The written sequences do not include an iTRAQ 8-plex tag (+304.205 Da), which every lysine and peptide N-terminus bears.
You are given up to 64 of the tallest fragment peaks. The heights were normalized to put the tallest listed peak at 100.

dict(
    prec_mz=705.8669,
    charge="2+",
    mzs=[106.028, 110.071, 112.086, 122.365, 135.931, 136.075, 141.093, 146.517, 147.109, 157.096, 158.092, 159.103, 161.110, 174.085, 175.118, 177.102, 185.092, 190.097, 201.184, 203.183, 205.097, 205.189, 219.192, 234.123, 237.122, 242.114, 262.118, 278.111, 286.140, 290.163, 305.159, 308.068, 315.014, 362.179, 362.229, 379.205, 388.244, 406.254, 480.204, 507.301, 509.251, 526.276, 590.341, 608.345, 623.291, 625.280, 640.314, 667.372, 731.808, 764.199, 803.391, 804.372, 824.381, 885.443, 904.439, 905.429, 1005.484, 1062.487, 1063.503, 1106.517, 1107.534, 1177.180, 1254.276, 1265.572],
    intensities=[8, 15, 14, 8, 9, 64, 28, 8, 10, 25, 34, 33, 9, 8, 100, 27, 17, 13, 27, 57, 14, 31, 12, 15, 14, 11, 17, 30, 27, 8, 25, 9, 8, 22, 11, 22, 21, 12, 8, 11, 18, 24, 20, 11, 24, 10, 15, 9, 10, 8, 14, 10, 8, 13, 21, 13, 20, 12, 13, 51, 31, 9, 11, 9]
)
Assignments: {"175.118": "y1 +R", "379.205": "y3 +GF", "526.276": "y4 +F", "640.314": "y5 +N", "803.391": "y6 +Y", "904.439": "y7 +T", "1005.484": "y8 +T", "406.254": "b1 +T", "507.301": "b2 +T", "608.345": "b3 +T", "885.443": "b5 +YN", "158.092": "y1-NH3", "305.159": "y2-NH3", "362.179": "y3-NH3", "509.251": "y4-NH3", "623.291": "y5-NH3", "590.341": "b3-H2O", "480.204": "int TTYN", "112.086": "imm(R-NH3)", "136.075": "imm(Y)"}
Possible identities:
1) TTTYNFGFR (secure, 99%)
Molecular formula: C58[13C]7H95N16[15N]O18 | Calculated mass: 1409.7246 Da | Bond coverage: 7 of 8 | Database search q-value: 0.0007 | Taxon: Phaeodactylum tricornutum | Residues the ladder does not order: G7-F8

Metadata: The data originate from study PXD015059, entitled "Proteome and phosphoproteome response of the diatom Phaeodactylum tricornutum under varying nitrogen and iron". The material is from Phaeodactylum tricornutum. Recorded for this sample: material: cells. The proteins had been digested by trypsin. Analysis was carried out on LTQ Orbitrap Velos.